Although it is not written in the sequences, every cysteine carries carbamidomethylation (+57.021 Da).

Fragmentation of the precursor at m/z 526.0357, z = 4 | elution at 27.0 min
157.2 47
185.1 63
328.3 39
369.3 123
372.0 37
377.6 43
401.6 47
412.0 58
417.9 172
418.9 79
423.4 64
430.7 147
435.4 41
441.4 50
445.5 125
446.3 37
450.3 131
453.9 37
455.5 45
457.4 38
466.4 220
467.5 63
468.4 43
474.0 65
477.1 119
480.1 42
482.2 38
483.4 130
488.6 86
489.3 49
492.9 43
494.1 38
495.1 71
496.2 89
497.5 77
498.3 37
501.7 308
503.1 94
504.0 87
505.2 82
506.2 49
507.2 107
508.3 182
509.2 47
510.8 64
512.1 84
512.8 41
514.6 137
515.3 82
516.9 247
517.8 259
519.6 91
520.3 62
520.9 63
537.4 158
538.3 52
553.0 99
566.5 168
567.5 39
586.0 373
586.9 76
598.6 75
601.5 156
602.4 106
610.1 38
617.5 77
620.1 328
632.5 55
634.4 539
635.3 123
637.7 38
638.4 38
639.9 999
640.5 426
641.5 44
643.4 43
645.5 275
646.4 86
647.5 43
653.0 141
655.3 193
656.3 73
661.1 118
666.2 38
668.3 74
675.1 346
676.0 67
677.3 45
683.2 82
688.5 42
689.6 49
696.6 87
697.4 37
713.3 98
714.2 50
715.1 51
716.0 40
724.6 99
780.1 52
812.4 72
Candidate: ALDDKPPPPPPPVGNRPSIH (confidence 0.98)
Modifications: none; Intensity explained: 30%
Assignments: 537.4 y10++, 586.0 y11++, 634.4 y12++, 683.2 y13++, 601.5 y17+++, 639.9 y18+++, 185.1 b2, 640.5 b6, 369.3 b7++, 466.4 b9++, 157.2 a2, 515.3 b10++ or a5, 641.5 b6 M+1

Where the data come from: The sample: run type: standard; material: synthetic tryptic peptide pool. Acquisition: CID on Orbitrap Fusion ETD. Expect fragment mass errors of up to 0.5 m/z. Material: synthetic peptides.